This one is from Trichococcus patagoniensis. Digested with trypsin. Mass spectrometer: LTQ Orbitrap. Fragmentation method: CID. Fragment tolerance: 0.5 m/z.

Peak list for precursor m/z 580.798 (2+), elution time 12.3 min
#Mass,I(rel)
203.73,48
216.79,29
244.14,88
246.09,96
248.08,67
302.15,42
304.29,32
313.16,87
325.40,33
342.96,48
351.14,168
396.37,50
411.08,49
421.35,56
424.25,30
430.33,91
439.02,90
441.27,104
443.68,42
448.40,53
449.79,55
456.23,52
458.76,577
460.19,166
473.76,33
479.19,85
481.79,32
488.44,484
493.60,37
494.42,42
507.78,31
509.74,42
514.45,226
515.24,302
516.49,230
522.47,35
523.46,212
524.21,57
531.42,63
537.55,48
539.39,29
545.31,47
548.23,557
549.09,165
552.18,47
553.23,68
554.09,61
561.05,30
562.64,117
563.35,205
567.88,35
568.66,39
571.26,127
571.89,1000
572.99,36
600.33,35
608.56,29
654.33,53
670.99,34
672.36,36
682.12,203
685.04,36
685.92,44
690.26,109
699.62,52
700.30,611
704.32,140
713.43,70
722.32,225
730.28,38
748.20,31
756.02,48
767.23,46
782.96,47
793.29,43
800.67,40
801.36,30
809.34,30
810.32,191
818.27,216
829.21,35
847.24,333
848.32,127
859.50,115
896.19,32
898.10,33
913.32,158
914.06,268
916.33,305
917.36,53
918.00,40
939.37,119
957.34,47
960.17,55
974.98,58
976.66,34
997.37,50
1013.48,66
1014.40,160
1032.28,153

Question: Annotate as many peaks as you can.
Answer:
302.15	b3
351.14	y3
411.08	a4
430.33	y7++
439.02	b4
458.76	y8++
479.19	y4
515.24	y9++
553.23	b5
571.89	parent-H2O++
682.12	b6
704.32	y6-H2O
722.32	y6
793.29	b7-NH3
810.32	b7
859.50	y7
916.33	y8
917.36	y8 13C
939.37	b8-H2O
957.34	b8
997.37	b9-NH3
1014.40	b9

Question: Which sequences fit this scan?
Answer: MLGHNEKFGK
Assignment confidence: 0.99

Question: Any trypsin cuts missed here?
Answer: The sequence shows 1: after K7.

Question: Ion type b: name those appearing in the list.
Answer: b3, b4, b5, b6, b7, b8 and b9.